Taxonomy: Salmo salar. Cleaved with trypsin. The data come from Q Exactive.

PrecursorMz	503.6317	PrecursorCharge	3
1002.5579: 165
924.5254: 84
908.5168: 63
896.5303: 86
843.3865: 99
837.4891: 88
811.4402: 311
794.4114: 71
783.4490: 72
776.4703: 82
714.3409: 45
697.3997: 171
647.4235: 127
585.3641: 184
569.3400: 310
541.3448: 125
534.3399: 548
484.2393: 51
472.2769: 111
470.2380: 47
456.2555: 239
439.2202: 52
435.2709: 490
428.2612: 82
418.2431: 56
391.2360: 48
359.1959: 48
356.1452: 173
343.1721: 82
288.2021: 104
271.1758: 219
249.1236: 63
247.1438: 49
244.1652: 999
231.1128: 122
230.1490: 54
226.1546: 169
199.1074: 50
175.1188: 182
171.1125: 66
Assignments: 244.1652 y_2 +PK; 359.1959 y_3 +D; 472.2769 y_4 +L; 585.3641 y_5 +I; 343.1721 b_3 +GRE; 456.2555 b_4 +L; 569.3400 b_5 +L; 697.3997 b_6 +Q; 811.4402 b_7 +N; 924.5254 b_8 +L; 226.1546 y_2-H2O; 794.4114 b_7-NH3; 428.2612 a_4; 541.3448 a_5; 783.4490 a_7; 896.5303 a_8
Likeliest peptide: GRELLQNLILDPK
Match probability: 99%
PTMs: none
Molecular formula: C67H117N19O20
Bond coverage: 9 of 12
Source protein: Protein LEG1 homolog (LOC106607754, A0A1S3S853)
Measured neutral mass: 1507.873 Da
Order taken from the database: G1-E3, P12-K13
Another precursor seems to contribute: EFTKPEEIVFLR (3+, m/z 503.28): 175.1188 y_1; 288.2021 y_2; 435.2709 y_3; 534.3399 y_4; 647.4235 y_5; 776.4703 y_6; 1002.5579 y_8